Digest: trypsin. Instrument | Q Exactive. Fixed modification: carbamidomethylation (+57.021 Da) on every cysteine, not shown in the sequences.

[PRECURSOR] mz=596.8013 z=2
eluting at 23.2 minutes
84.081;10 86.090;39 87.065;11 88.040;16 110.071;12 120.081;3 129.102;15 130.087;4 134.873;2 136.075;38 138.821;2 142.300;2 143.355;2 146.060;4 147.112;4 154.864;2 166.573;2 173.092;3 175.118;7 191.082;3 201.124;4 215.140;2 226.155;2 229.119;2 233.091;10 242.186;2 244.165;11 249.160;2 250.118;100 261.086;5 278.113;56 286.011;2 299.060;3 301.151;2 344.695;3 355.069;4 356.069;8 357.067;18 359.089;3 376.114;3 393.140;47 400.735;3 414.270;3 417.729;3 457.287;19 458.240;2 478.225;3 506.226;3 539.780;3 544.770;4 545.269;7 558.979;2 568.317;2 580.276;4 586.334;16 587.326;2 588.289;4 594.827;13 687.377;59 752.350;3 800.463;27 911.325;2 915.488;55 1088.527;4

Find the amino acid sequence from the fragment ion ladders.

The precursor is at m/z 596.8013, its charge is 2+, and its neutral mass is 1191.588 Da.

y ions: C-terminus first, starting mass water plus a proton (19.018):
y1 147.112: +128.094 = K
y2 244.165: +97.053 = P
y4 457.287: +213.122 = a gap that could be G + R, or N + V
y5 586.334: +129.047 = E
y6 687.377: +101.043 = T
y7 800.463: +113.086 = L/I
y8 915.488: +115.025 = D
MH+ - last y ion: 277.11 = a gap that could be N + Y

b fragments, read from the N-terminus, starting with one proton (1.007):
b2 278.113: +277.106 = a gap that could be N + Y
b3 393.140: +115.027 = D
b4 506.226: +113.086 = L/I

Reading, N- to C-terminus: (277.106 Da)DLTE(213.122 Da)PK (unresolved stretches are given as masses). Leu and Ile weigh the same, so both are written L.

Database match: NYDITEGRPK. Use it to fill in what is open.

NY accounts for the 277.106 gap (calc. 277.106).
GR accounts for the 213.122 gap (calc. 213.123).
Its calculated mass is 1191.588 Da, and the precursor gives 1191.588.

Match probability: 99%
Annotation:
84.081 → Imm-K-17
88.040 → Imm-D
129.102 → y1-18
130.087 → y1-17
136.075 → Imm-Y
147.112 → y1
201.124 → DI-28 internal
215.140 → IT internal
226.155 → y2-18
229.119 → DI internal
244.165 → y2
250.118 → a2
261.086 → b2-17
278.113 → b2
376.114 → b3-17
393.140 → b3
400.735 → y7^2+
457.287 → y4
506.226 → b4
539.780 → y9^2+
568.317 → y5-18
586.334 → y5
588.289 → p-17^2+
687.377 → y6
800.463 → y7
915.488 → y8